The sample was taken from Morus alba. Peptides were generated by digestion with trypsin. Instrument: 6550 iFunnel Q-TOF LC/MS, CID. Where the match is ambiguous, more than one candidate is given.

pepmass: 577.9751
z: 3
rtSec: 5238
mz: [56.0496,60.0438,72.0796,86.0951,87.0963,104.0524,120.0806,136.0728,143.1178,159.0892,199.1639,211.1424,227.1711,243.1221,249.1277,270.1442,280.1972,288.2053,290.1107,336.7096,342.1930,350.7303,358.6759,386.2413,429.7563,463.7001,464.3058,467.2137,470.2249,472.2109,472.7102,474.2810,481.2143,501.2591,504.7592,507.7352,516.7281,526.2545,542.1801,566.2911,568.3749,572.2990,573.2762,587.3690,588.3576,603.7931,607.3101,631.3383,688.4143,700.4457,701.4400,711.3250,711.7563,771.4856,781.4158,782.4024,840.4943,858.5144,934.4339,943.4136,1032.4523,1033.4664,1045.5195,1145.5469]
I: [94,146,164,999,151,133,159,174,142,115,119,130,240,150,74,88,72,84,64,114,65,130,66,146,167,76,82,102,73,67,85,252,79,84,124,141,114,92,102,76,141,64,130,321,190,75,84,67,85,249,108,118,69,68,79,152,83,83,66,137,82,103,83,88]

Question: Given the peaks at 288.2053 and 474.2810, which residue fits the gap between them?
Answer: The gap amounts to 186.0757; the matching residue is tryptophan (W) at residue mass 186.0793.

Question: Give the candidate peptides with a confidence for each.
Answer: LPAAADDGYSALLWLR
Estimated probability: 0.99

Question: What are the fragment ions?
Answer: 60.04 Imm-S, 86.10 Imm-L/I, 136.07 Imm-Y, 159.09 Imm-W, 211.14 b2, 288.21 y2, 350.73 y5^2+, 386.24 y6^2+, 429.76 y7^2+, 474.28 y3, 572.30 prec-17^3+, 587.37 y4, 700.45 y5, 711.33 b8, 771.49 y6, 840.49 y7-18, 858.51 y7, 943.41 b10-18, 1032.45 b11, 1145.55 b12